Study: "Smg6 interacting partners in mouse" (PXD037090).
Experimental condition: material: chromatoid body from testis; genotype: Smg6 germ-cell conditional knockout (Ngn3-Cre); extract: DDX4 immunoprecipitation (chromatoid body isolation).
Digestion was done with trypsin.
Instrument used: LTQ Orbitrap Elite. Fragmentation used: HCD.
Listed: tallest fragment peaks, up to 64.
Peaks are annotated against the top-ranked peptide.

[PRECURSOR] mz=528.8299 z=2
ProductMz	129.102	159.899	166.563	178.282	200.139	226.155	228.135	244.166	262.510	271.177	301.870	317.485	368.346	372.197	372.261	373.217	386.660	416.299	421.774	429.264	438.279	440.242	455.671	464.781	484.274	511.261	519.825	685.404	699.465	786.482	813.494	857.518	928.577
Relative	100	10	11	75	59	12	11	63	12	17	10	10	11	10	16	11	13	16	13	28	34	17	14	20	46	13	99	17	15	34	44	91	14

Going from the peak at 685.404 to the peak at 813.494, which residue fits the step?
The match is lysine (K): gap 128.090, residue mass 128.095.

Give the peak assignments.
y_1-H2O 129.102, b_2 200.139, y_2-H2O 226.155, y_2 244.166, b_3 271.177, y_3 372.261, y_9^2 429.264, precursor-H2O^2 519.825, b_8 685.404, y_8 786.482, b_9 813.494, y_9 857.518

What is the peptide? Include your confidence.
AKASGAAKKPK
Estimated probability: 0.99
Other candidates: -